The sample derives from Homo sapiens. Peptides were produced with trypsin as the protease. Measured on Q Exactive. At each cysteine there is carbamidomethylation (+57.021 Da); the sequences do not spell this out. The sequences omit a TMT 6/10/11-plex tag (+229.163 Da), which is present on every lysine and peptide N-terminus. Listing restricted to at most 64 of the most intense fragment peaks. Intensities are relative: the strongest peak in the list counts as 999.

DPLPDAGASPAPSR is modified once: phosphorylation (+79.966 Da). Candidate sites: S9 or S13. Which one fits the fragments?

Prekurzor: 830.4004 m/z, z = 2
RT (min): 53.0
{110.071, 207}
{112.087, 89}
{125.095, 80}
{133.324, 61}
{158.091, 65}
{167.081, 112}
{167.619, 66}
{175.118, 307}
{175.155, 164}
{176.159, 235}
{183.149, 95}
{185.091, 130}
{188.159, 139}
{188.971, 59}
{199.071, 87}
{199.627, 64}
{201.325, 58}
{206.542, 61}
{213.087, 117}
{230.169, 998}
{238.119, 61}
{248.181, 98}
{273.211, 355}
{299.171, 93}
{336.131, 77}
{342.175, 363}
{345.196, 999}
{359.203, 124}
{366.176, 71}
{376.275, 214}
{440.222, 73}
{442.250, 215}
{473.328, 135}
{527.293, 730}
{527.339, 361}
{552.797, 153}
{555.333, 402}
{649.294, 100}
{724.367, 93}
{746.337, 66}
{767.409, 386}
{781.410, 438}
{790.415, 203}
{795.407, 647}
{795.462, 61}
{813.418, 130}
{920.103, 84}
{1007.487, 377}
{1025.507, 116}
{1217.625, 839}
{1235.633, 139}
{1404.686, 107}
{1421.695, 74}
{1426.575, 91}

The site turns out to be S9: DPLPDAGAS[+79.9663]PAPSR. Supporting ion data: y3 at 359.203 and y5 at 527.293. Fit: S9, not S13.

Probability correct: 99%
Assigned peaks: 175.118 [y1 +R], 359.203 [y3 +PS], 527.293 [y5 +PA], 345.196 [b1 +D], 442.250 [b2 +P], 555.333 [b3 +L], 767.409 [b5 +PD], 158.091 [y1-NH3], 342.175 [y3-NH3], 724.367 [y8-H3PO4], 795.407 [y9-H3PO4], 1007.487 [y11-H3PO4], 1217.625 [y13-H3PO4], 649.294 [y13-H2O^2], 527.339 [a3], 781.410 [parent-H3PO4^2], 167.081 [int(PS-H2O)], 185.091 [int(PS)], 213.087 [int(PD)], 112.087 [immonium R-NH3], 230.169 [intact tag]